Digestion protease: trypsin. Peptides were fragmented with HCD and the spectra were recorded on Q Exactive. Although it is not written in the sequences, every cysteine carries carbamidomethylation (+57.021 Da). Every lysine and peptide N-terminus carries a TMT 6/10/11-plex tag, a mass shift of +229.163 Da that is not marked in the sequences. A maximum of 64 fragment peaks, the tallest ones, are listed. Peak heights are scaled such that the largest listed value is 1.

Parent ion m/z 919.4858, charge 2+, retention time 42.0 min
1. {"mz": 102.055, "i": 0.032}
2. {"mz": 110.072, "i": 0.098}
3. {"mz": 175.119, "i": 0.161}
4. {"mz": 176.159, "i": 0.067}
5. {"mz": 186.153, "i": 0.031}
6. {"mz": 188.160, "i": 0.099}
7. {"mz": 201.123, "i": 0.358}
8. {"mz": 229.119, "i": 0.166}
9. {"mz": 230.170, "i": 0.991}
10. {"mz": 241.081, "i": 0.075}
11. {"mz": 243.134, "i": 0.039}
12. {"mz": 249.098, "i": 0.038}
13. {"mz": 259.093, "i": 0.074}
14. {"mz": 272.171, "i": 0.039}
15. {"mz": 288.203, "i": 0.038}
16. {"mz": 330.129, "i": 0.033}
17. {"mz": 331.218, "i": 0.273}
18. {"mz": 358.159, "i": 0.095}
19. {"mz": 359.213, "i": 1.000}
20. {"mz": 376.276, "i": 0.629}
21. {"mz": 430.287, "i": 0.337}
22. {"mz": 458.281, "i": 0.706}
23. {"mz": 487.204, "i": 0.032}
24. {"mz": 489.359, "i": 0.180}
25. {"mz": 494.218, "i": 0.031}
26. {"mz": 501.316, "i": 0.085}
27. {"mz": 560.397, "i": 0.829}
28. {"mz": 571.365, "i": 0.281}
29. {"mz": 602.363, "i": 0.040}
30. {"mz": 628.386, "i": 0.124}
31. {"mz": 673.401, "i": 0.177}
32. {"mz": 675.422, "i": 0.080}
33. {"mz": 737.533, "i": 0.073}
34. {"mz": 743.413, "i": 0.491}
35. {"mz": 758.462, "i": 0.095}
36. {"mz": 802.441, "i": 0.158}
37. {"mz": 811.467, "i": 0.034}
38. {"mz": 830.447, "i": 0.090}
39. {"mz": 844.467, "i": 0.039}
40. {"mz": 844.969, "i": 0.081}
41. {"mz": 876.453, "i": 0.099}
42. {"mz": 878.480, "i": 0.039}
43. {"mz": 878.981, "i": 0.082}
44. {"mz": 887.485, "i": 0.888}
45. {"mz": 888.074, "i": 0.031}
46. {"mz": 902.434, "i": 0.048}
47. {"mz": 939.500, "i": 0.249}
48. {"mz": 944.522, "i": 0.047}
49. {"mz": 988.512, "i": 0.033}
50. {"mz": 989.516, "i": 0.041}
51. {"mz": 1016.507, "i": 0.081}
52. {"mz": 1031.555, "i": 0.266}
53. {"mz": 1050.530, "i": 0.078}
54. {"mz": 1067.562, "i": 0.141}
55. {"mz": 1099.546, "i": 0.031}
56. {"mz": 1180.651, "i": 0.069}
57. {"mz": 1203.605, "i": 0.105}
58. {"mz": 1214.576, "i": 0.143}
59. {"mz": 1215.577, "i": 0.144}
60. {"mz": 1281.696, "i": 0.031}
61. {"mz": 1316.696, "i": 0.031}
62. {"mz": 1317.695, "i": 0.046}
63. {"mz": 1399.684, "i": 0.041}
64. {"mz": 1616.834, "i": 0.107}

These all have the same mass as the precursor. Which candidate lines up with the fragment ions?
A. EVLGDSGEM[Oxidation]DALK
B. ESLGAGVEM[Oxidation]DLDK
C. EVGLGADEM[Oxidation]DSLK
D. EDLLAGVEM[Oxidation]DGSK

Pick A, EVLGDSGEM[Oxidation]DALK.

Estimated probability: 0.99
Peak identities: 102.055 -> immonium E | 230.170 -> intact tag | 331.218 -> a(1) | 359.213 -> b(1) | 376.276 -> y(1) | 430.287 -> a(2) | 458.281 -> b(2) | 489.359 -> y(2) | 560.397 -> y(3) | 571.365 -> b(3) | 628.386 -> b(4) | 675.422 -> y(4) | 743.413 -> b(5) | 758.462 -> y(5)-CH4SO | 830.447 -> b(6) | 887.485 -> precursor-CH4SO^2+ | 944.522 -> y(7)-CH4SO | 988.512 -> a(8) | 989.516 -> a(8) isotope | 1016.507 -> b(8) | 1031.555 -> y(8)-CH4SO | 1099.546 -> b(9)-CH4SO | 1203.605 -> y(10)-CH4SO | 1214.576 -> b(10)-CH4SO | 1215.577 -> b(10)-CH4SO isotope | 1316.696 -> y(11)-CH4SO | 1317.695 -> y(11)-CH4SO isotope